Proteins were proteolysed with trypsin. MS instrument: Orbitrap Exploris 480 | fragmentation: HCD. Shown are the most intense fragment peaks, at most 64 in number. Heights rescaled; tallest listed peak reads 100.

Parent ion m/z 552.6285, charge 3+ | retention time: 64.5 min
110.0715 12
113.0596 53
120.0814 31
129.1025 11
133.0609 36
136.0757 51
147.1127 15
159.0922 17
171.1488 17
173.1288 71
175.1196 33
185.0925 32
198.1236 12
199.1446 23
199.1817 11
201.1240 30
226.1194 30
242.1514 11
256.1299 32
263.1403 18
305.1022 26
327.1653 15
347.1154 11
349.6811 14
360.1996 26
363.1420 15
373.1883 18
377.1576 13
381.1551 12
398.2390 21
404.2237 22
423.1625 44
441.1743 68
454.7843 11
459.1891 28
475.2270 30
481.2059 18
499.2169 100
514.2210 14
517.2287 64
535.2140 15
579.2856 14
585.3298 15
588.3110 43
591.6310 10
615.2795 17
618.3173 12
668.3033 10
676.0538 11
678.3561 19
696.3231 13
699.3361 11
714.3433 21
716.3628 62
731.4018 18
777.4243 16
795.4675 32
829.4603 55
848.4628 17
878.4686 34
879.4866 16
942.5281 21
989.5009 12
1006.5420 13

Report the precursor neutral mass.
Neutral mass = 3 × (m/z − 1.00728) = 1654.864 Da.

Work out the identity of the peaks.
175.1196 is y1 +R, 360.1996 is y3 +NA, 475.2270 is y4 +D, 588.3110 is y5 +I, 829.4603 is y7 +LQ, 201.1240 is b2 +TV, 615.2795 is b6, 714.3433 is b7 +V, 349.6811 is y6-H2O(2+), 173.1288 is a2, 398.2390 is int(ANVL)

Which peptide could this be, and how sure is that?
TVDNANVLLQIDNAR
Probability: 0.99

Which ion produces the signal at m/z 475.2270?
That peak, m/z 475.2270, is y4: the last 4 residues (DNAR), charge 1+.